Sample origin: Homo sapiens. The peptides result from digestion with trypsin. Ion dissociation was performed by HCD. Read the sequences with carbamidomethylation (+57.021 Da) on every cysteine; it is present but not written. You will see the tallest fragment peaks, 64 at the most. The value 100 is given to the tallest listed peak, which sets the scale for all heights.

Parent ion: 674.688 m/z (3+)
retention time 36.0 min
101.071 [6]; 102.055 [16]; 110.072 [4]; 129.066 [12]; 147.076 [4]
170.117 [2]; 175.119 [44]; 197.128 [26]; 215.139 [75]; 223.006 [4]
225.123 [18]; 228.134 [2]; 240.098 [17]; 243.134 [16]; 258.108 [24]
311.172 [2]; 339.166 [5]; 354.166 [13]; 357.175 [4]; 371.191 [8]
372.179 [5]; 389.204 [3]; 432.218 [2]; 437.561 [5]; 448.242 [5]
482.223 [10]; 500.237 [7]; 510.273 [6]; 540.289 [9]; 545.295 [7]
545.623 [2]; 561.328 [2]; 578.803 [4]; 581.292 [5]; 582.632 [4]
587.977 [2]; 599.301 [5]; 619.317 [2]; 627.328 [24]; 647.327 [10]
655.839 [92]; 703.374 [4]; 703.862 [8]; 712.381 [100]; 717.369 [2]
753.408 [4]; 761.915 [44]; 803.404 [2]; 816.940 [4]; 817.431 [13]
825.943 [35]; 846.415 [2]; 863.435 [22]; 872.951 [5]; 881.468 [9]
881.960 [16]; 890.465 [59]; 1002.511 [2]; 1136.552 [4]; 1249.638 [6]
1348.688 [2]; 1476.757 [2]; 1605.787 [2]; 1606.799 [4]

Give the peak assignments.
- 175.119: y1 +R
- 540.289: y4 +LHD
- 863.435: y7 +PPE
- 432.218: y7²⁺
- 510.273: y8²⁺ +R
- 578.803: y9²⁺ +H
- 627.328: y10²⁺ +P
- 655.839: y11²⁺ +G
- 761.915: y13²⁺ +VI
- 825.943: y14²⁺ +Q
- 890.465: y15²⁺ +E
- 243.134: b2 +EI
- 372.179: b3 +E
- 500.237: b4 +Q
- 599.301: b5 +V
- 712.381: b6 +I
- 846.415: y7-NH3
- 1002.511: y8-NH3
- 647.327: y11-NH3²⁺
- 703.374: y12-H2O²⁺
- 703.862: y12-NH3²⁺
- 753.408: y13-NH3²⁺
- 816.940: y14-H2O²⁺
- 817.431: y14-NH3²⁺
- 881.468: y15-H2O²⁺
- 881.960: y15-NH3²⁺
- 225.123: b2-H2O
- 354.166: b3-H2O
- 482.223: b4-H2O
- 581.292: b5-H2O
- 102.055: a1
- 215.139: a2
- 228.134: int. QV
- 240.098: int. EQ-H2O
- 258.108: int. EQ
- 339.166: int. EQV-H2O
- 357.175: int. EQV
- 371.191: int. IEQ
- 448.242: int. GPHR
- 101.071: immonium Q
- 110.072: immonium H

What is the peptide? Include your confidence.
  EIEQVIGPHRPPELHDR, secure, 99%